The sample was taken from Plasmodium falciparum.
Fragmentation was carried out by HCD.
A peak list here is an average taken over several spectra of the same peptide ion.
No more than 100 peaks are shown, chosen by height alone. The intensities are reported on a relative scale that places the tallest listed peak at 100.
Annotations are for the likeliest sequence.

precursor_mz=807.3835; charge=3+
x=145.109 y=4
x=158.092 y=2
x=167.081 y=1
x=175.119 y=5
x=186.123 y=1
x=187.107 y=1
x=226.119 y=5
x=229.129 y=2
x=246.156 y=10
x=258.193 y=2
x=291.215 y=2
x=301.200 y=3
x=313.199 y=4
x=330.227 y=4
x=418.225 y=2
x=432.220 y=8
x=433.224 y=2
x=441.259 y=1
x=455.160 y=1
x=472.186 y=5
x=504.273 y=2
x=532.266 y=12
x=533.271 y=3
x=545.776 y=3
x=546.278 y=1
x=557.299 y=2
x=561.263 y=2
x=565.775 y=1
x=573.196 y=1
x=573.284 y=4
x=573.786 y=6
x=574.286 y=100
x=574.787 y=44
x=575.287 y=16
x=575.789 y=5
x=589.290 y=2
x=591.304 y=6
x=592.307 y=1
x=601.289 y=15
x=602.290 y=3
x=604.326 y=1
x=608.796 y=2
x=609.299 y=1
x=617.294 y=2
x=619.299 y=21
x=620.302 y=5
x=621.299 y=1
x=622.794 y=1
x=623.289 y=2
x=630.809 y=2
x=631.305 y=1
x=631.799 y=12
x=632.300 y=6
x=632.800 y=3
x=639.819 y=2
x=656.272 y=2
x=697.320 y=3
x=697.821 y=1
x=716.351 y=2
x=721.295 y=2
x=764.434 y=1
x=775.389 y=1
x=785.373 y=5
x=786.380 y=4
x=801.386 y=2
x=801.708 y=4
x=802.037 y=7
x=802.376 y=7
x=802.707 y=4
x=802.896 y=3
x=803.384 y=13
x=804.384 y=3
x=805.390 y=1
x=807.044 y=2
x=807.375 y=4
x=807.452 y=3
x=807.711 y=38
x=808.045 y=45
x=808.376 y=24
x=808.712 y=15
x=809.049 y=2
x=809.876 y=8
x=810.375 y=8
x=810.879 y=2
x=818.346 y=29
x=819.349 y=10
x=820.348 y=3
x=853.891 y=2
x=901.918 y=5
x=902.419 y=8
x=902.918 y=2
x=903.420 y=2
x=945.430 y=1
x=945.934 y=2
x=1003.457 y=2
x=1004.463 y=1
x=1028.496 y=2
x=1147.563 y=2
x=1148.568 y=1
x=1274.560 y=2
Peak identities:
mz,ion
175.119,y1+ +R
246.156,y2+ +A
432.220,y4+ +GE
561.263,y5+ +E
721.295,y6+ +C(+57.02)
818.346,y7+ +P
545.776,y8++ +K(+144.10)
1147.563,y9+ +G
574.286,y9++
258.193,b1+ +(+144.10)-L
418.225,b2+ +C(+57.02)
532.266,b3+ +N
619.299,b4+ +S
716.351,b5+ +P
803.384,b6+ +S
1028.496,b8+ +PQ
158.092,y1-NH3+
229.129,y2-NH3+
565.775,y9-NH3++
622.794,y10-NH3++
601.289,b4-H2O+
785.373,b6-H2O+
504.273,a3+
591.304,a4+
775.389,a6+
801.386,precursor-H2O+++
801.708,precursor-NH3+++
807.375,precursor+++
226.119,internal PQ
330.227,internal GK(+144.10)
573.196,internal PC(+57.02)EGE
145.109,whole tag
433.224,y4+ M+1
533.271,b3+ M+1
546.278,y8++ M+1
574.787,y9++ M+1
575.287,y9++ M+2
575.789,y9++ M+3
592.307,a4+ M+1
602.290,b4-H2O+ M+1
620.302,b4+ M+1
621.299,b4+ M+2
623.289,y10-NH3++ M+1
786.380,b6-H2O+ M+1
802.037,precursor-NH3+++ M+1
802.376,precursor-NH3+++ M+2
802.707,precursor-NH3+++ M+3
804.384,b6+ M+1
805.390,b6+ M+2
819.349,y7+ M+1
820.348,y7+ M+2
1148.568,y9+ M+1
Call: (+144.10)-LC(+57.02)NSPSPQMNGK(+144.10)PC(+57.02)EGEAR
Reliability: 0.99
Modifications: an iTRAQ 4-plex tag on the N-terminus, carbamidomethylation on C2, an iTRAQ 4-plex tag on K12 and carbamidomethylation on C14 | Chemical formula: C92[13C]6H162N30[15N]2O33S3 | Theoretical neutral mass: 2419.1286 Da | Share of listed intensity explained: 62% | Backbone bonds with an ion: 15 of 18